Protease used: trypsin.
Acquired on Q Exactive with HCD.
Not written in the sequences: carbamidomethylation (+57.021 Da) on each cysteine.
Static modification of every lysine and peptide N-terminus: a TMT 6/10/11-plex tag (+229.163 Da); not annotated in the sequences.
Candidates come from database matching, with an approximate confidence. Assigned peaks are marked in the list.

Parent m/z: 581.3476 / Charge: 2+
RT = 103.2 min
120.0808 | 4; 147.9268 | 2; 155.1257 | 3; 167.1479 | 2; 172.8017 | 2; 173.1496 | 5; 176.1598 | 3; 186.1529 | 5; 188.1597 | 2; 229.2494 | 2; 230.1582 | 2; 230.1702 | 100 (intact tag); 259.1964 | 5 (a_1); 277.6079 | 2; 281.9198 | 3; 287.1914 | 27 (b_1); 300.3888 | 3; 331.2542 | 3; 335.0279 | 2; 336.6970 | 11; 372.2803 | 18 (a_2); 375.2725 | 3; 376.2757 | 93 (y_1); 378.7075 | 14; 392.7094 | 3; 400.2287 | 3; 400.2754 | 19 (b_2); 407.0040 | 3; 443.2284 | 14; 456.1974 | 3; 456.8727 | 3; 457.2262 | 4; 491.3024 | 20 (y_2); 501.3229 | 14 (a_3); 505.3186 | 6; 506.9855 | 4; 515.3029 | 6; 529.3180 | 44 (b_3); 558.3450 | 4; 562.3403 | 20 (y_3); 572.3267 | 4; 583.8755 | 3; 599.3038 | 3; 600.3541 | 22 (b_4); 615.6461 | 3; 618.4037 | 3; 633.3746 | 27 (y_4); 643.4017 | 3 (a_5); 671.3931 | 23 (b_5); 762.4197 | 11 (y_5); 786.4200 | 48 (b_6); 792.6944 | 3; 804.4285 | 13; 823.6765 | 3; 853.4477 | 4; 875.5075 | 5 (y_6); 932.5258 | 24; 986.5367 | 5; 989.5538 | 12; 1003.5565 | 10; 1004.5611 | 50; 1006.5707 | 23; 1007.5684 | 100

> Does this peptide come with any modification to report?
Modifications to report: none.

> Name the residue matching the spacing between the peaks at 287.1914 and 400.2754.
Taking the difference yields 113.0840, in agreement with leucine or isoleucine (L/I), residue mass 113.0841.

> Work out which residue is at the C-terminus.
Lysine, symbol K.

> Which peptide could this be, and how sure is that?
GLEAADK 99%

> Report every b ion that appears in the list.
b1, b2, b3, b4, b5 and b6.